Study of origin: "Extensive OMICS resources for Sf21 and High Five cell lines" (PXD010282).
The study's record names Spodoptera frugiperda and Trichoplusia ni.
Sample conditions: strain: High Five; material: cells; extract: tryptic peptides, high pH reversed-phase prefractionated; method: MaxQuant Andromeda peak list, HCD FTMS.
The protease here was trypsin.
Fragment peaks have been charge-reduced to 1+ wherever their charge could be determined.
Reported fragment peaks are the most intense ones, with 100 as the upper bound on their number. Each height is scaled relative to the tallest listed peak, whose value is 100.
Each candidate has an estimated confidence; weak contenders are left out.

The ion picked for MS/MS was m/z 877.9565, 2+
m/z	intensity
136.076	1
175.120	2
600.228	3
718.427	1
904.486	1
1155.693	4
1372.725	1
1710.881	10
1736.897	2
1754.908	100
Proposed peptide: TTYPDIQVIGGNVVTR with a sodium ion in place of a proton (+21.982 Da) (unlocalised), 40%
Peak identities: precursor = 1754.908, y11 = 1155.693, b5 = 600.228, y1 = 175.120, immonium Y = 136.076, y13-NH3 = 1372.725